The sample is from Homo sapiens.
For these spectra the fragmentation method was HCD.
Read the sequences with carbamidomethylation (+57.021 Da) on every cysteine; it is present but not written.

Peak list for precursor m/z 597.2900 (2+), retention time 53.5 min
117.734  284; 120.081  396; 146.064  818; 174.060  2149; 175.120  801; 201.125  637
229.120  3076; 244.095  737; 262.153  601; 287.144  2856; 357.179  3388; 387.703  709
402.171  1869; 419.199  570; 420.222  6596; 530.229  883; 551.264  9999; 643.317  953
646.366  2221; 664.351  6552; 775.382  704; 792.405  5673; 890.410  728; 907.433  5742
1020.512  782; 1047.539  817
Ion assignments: {"y1+ +R": 175.12, "y2+ +S": 262.15, "y4+ +GT": 420.22, "y5+ +M": 551.26, "y6+ +L": 664.35, "y7+ +Q": 792.41, "y8+ +D": 907.43, "y9+ +L": 1020.51, "b1+ +(+42.01)-M": 174.06, "b2+ +L": 287.14, "b3+ +D": 402.17, "b4+ +Q": 530.23, "b5+ +L": 643.32, "y7-NH3+": 775.38, "y7-H2O++": 387.70, "y8-NH3+": 890.41, "a1+": 146.06, "internal-LD-CO": 201.13, "internal-LD": 229.12, "internal-DQ": 244.10, "internal-LDQ": 357.18}
Rank 1: (+42.01)-MLDQLMGTSR
How sure: secure, 99%
Modified residues: acetylation on the N-terminus
Formula: C48H84N14O17S2
Calculated mass: 1192.5580 Da
Intensity explained: 93%
Source protein: Putative RNA-binding protein Luc7-like 2 (LUC7L2, Q9Y383)
Taxon: Homo sapiens